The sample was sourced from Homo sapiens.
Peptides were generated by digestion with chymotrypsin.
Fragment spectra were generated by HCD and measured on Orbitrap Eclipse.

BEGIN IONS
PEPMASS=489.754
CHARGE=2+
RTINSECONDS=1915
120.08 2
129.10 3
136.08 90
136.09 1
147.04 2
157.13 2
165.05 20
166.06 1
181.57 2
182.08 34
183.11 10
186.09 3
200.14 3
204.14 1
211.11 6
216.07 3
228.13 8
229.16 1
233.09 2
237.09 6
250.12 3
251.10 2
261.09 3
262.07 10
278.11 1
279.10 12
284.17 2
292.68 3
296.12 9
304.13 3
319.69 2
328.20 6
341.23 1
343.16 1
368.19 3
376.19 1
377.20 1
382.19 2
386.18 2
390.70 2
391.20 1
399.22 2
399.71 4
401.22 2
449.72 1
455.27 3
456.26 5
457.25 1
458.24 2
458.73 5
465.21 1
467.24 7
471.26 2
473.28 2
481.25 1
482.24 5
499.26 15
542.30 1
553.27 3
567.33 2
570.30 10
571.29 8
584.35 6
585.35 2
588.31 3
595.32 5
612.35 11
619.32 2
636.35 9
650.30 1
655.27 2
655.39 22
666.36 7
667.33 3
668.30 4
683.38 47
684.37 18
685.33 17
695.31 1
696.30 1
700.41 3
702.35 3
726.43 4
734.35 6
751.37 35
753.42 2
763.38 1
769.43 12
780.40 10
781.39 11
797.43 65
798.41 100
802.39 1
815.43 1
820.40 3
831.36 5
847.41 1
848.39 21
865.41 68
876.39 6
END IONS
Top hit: LNDRLANY
Assignment confidence: confident
Monoisotopic mass: 977.4930 Da
Share of listed intensity explained: 61%
Backbone bonds with an ion: 7 of 7
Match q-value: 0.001
Fragment ions: 136.08 imm(Y); 182.08 y1; 186.09 internal-AN; 200.14 a2; 211.11 b2-NH3; 228.13 b2; 278.11 y2-H2O; 279.10 y2-NH3; 296.12 y2; 341.23 internal-RLA; 343.16 b3; 376.19 y6^2; 386.18 internal-NDR; 390.70 b7-NH3^2; 399.22 b7^2; 455.27 internal-RLAN; 456.26 internal-DRLA; 471.26 a4; 481.25 prec-NH3^2; 482.24 b4-NH3; 499.26 b4; 584.35 a5; 595.32 b5-NH3; 612.35 b5; 619.32 y5-NH3; 636.35 y5; 655.39 a6; 666.36 b6-NH3; 683.38 b6; 734.35 y6-NH3; 751.37 y6; 769.43 a7; 780.40 b7-NH3; 797.43 b7; 847.41 y7-H2O; 848.39 y7-NH3; 865.41 y7